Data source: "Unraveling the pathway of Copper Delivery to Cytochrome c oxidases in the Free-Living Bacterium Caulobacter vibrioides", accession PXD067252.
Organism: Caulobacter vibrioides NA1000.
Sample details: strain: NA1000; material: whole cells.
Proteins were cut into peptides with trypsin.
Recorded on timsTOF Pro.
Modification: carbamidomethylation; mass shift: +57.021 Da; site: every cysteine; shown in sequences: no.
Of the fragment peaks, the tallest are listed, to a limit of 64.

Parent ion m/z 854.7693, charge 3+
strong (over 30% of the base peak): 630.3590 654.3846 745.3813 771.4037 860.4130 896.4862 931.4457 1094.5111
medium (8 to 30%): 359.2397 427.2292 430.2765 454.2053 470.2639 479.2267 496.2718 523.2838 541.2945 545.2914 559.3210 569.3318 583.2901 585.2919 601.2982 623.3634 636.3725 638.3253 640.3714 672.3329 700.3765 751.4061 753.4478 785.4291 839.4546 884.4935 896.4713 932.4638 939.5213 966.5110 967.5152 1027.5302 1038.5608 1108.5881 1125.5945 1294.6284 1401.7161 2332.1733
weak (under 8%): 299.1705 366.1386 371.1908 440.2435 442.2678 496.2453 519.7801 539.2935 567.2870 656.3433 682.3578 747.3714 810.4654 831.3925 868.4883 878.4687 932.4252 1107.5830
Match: VMPTTAVAIGQGAASLYADDAEALAR (confidence 99%)
Modifications: none | Theoretical neutral mass: 2561.2796 Da | Bonds covered: 15 of 25 | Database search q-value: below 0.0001 | Protein match: Pyrroline-5-carboxylate reductase (proC, A0A0H3C3Y5) | Position in protein: 111-136 | Neutral mass: 2561.286 Da | Order not shown by the fragments: V1-M2, P3-A6, G10-Q11, G12-A14, S15-L16, L24-R26
Labelled peaks: 1094.51 (y(10)) | 931.45 (y(9)) | 860.41 (y(8)) | 745.38 (y(7)) | 771.40 (b(8)) | 630.36 (y(6)) | 541.29 (int PTTAVA) | 470.26 (int PTTAV) | 1294.63 (y(12)) | 884.49 (b(9)) | 559.32 (y(5)) | 2332.17 (y(24)) | 700.38 (b(7)) | 601.30 (b(6)) | 430.28 (y(4)) | 583.29 (b(6)-H2O) | 359.24 (y(3)) | 1108.59 (b(12)-H2O) | 682.36 (b(7)-H2O) | 747.37 (y(15)++) | 371.19 (int PTTA) | 831.39 (y(17)-NH3++) | 299.17 (int IGQ)